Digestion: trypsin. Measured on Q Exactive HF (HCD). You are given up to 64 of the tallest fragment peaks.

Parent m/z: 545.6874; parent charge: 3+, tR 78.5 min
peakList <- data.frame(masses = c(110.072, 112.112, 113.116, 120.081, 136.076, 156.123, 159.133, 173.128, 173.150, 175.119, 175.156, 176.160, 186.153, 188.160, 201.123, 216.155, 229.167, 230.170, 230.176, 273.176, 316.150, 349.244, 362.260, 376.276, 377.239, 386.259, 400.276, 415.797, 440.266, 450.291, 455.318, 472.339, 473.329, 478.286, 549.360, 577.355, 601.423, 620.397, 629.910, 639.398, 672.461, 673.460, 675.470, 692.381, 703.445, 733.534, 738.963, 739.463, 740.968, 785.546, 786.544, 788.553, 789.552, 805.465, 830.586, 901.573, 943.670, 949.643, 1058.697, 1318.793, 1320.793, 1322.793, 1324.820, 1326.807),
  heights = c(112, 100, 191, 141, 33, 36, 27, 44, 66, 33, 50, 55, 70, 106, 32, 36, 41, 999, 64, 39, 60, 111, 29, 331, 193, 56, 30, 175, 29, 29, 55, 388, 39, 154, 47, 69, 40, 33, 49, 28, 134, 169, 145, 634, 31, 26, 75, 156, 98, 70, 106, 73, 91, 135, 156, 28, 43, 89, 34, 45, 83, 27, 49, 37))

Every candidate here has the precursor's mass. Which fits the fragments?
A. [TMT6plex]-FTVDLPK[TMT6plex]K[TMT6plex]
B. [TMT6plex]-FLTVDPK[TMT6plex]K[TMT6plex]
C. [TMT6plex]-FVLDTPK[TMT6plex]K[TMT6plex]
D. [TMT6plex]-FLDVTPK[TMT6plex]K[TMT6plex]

A; [TMT6plex]-FTVDLPK[TMT6plex]K[TMT6plex].

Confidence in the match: secure, 99%
Assigned peaks:
* 230.17 = cleaved tag
* 692.38 = b(4)
* 472.34 = y(4)^2
* 376.28 = y(1)
* 377.24 = b(1)
* 415.80 = y(3)^2
* 830.59 = y(3)
* 478.29 = b(2)
* 120.08 = imm(F)
* 805.47 = b(5)
* 349.24 = a(1)
* 577.36 = b(3)
* 316.15 = int TVD
* 455.32 = int PK[TMT6plex]
* 629.91 = y(7)^2
* 549.36 = a(3)
* 173.13 = int TV-CO
* 943.67 = y(4)
* 1058.70 = y(5)
* 201.12 = int TV
* 450.29 = a(2)
* 733.53 = y(2)